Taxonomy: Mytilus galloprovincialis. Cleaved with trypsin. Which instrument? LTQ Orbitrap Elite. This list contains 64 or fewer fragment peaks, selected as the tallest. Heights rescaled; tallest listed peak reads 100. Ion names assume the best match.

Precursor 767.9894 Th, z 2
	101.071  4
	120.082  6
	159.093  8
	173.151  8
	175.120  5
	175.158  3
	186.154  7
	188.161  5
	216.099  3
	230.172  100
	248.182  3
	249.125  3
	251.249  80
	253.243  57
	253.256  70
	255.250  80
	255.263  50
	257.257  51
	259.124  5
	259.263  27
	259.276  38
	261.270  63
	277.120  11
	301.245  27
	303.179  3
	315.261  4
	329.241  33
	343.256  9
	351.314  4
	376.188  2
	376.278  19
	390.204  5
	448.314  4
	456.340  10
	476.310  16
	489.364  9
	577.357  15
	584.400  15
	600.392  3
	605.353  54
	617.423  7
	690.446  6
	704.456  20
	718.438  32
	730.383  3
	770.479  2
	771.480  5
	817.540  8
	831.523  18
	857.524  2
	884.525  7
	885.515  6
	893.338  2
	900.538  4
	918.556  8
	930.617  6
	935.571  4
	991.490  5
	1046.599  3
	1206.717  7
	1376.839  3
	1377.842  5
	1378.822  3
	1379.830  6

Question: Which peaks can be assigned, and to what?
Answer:
mz,ion
376.28,y1+
489.36,y2+
617.42,y3+
704.46,y4+
817.54,y5+
930.62,y6+
329.24,b1+
476.31,b2+
605.35,b3+
718.44,b4+
831.52,b5+
918.56,b6+
600.39,y3-NH3+
900.54,b6-H2O+
301.25,a1+
448.31,a2+
577.36,a3+
690.45,a4+
390.20,internal-FEL
101.07,Imm-Q
120.08,Imm-F
230.17,intact tag

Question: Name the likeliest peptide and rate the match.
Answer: (tmt)-VFELLSQLK(tmt)
Certainty: 0.99

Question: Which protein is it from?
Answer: Acidic leucine-rich nuclear phosphoprotein 32 family member A/C/D (MGAL_10B035615, A0A8B6EAG8), residues 44 to 52.

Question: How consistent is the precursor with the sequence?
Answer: Taking 767.9841 as the calculated m/z, the error equals +6.9 ppm.